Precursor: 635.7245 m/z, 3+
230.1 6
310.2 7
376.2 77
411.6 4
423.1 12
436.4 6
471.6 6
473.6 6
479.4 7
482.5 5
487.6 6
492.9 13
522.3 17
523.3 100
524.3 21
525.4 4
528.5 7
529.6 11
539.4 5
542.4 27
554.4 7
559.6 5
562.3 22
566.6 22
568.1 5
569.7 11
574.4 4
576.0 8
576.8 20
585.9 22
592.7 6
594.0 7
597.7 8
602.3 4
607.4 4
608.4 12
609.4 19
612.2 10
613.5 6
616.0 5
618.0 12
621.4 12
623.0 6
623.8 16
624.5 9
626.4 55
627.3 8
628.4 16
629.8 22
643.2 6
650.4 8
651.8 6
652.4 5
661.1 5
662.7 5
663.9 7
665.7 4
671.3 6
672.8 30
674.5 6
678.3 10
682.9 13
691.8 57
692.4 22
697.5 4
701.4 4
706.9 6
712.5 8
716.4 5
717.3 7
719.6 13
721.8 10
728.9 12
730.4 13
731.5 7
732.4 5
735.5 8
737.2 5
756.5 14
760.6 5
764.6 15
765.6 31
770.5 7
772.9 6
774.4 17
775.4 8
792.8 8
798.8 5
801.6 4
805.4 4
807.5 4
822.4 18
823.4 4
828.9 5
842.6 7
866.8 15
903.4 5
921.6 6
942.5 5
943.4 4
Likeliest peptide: FGK[TMT6plex]PDPIVSVIFK[TMT6plex] (confidence 99%)
Calculated mass: 1904.1541 Da
Matched intensity: 49%
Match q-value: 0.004
Protein: Myoferlin (MYOF, Q9NZM1)
Protein positions: 17-29
Protein's organism: Homo sapiens
Measured neutral mass: 1904.152 Da
Order taken from the database: F1-K3, P6-I7, V10-I11
Peak assignments:
* 376.2 = y1
* 492.9 = b7 2+
* 523.3 = y2
* 524.3 = y2 13C
* 542.4 = b8 2+
* 562.3 = b3
* 566.6 = y8 2+
* 576.8 = b9-H2O 2+
* 585.9 = b9 2+
* 623.8 = y9 2+
* 626.4 = b10-H2O 2+
* 629.8 = parent-H2O 3+
* 682.9 = b11-H2O 2+
* 691.8 = b11 2+
* 735.5 = y4
* 756.5 = b12-H2O 2+ or b5-H2O
* 765.6 = b12 2+
* 774.4 = b5
* 775.4 = b5 13C
* 822.4 = y5
* 823.4 = y5 13C
* 921.6 = y6

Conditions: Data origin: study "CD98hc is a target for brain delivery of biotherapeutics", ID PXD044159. Source species: Homo sapiens. Digest: trypsin. Instrument and fragmentation method: Orbitrap Fusion, CID. The fragment scans are low resolution (about ±0.5 m/z).